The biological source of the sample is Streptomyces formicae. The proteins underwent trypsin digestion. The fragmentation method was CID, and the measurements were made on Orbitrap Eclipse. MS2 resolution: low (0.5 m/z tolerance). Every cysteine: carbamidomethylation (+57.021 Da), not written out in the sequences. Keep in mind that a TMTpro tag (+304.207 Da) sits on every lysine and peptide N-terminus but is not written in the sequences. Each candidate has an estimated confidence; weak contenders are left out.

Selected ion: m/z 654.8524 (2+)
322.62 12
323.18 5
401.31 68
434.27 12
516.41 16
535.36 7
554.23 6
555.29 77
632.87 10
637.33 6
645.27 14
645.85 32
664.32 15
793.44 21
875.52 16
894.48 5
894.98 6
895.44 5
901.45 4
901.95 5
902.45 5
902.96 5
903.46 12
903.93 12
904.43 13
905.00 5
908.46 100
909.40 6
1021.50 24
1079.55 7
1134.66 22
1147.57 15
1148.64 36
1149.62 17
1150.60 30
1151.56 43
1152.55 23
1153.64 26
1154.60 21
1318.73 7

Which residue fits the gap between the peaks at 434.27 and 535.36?
The gap equals 101.09 and corresponds to threonine (T), which has a residue mass of 101.05.

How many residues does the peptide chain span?
It contains 8 residues.

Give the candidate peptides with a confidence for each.
ETEEDLLR
Confidence: very high, 99%

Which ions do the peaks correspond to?
mz,ion
908.46,b5
401.31,y3
645.85,precursor-H2O^2
1021.50,b6
1134.66,b7
793.44,b4
516.41,y4
875.52,y7
664.32,b3
645.27,y5
434.27,b1
535.36,b2
909.40,b5 M+1
323.18,y5^2

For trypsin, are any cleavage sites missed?
Zero missed sites.

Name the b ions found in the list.
b1, b2, b3, b4, b5, b6 and b7.